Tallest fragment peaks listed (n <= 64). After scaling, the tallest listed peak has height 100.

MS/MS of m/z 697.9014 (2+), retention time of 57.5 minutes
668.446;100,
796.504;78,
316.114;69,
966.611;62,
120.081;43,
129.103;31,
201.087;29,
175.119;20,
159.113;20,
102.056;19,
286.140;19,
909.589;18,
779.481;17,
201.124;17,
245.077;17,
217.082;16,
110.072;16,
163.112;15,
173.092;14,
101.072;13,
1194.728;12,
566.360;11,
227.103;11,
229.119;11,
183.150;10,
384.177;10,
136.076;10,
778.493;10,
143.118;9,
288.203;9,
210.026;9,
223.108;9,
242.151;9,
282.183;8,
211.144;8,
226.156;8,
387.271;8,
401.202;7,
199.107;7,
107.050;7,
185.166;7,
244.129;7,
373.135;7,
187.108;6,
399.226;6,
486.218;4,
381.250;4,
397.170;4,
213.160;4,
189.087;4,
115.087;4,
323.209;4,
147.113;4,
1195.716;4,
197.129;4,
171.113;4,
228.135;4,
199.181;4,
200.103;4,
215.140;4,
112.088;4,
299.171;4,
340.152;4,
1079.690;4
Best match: AQ[Deamidated]DLGIQPLAVIR [99%]
Modified residues: deamidation on Q2; Formula: C62H107N17O19; Calculated mass: 1393.7929 Da; Explained intensity: 66%; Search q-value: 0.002; Neutral mass: 1393.788 Da; Order taken from the database: A1-Q2, P8-A10
Fragment ions: {"y1": 175.119, "y2": 288.203, "y3": 387.271, "y6": 668.446, "y7": 796.504, "y8": 909.589, "y9": 966.611, "y10": 1079.690, "y11": 1194.728, "b2": 201.087, "b3": 316.114, "b5": 486.218, "y7-NH3": 779.481, "a2": 173.092, "internal-LG-CO": 143.118, "internal-LG": 171.113, "internal-PL-CO": 183.150, "internal-VI-CO": 185.166, "internal-DL-CO": 201.124, "internal-PL": 211.144, "internal-VI": 213.160, "internal-Q[Deamidated]D-CO": 217.082, "internal-DL": 229.119, "internal-IQ": 242.151, "internal-Q[Deamidated]D": 245.077, "internal-PLA": 282.183, "internal-DLG": 286.140, "internal-GIQ": 299.171, "internal-PLAV": 381.250, "internal-DLGI": 399.226, "imm(Q)": 101.072, "imm(R-NH3)": 112.088}

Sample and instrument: Cleaved with trypsin. The fragmentation method was HCD, and the measurements were made on Q Exactive HF.